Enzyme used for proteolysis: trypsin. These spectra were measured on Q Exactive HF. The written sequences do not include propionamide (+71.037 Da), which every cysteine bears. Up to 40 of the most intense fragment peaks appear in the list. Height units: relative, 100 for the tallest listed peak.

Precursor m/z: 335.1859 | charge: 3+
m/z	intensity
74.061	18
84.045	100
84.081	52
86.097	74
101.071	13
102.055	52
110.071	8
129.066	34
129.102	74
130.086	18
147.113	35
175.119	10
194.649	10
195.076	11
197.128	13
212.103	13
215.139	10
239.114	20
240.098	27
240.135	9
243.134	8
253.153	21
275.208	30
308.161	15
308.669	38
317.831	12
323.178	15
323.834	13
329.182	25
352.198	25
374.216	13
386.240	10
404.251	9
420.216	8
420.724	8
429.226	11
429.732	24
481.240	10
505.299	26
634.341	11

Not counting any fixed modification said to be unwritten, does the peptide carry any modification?
No, none.

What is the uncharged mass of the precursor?
Subtract 1.00728 from the m/z and multiply the result by 3: 1002.536 Da.

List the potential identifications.
QQLETEKK
Probability correct: 0.99
Also possible: none

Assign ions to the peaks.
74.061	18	y1++
84.045	100	E-H2O immonium
84.081	52	K-NH3 immonium
86.097	74	L/I immonium
101.071	13	a1
102.055	52	E immonium
110.071	8	?
129.066	34	?
129.102	74	y1-H2O
130.086	18	y1-NH3
147.113	35	y1
175.119	10	?
194.649	10	?
195.076	11	?
197.128	13	?
212.103	13	?
215.139	10	int. LE-CO
239.114	20	b2-H2O
240.098	27	b2-NH3
240.135	9	?
243.134	8	int. LE
253.153	21	y4++
275.208	30	y2
308.161	15	?
308.669	38	y5-H2O++
317.831	12	?
323.178	15	?
323.834	13	?
329.182	25	precursor-H2O+++
352.198	25	b3-H2O
374.216	13	y6++
386.240	10	y3-H2O
404.251	9	y3
420.216	8	b7-H2O++
420.724	8	?
429.226	11	b7++
429.732	24	y7-NH3++
481.240	10	b4-H2O
505.299	26	y4
634.341	11	y5

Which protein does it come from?
Ezrin (EZR, P31976), residues 321 to 328.

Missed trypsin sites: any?
1 in total, after K7.

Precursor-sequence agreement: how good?
The expected m/z is 335.1855, making the error +1.3 ppm.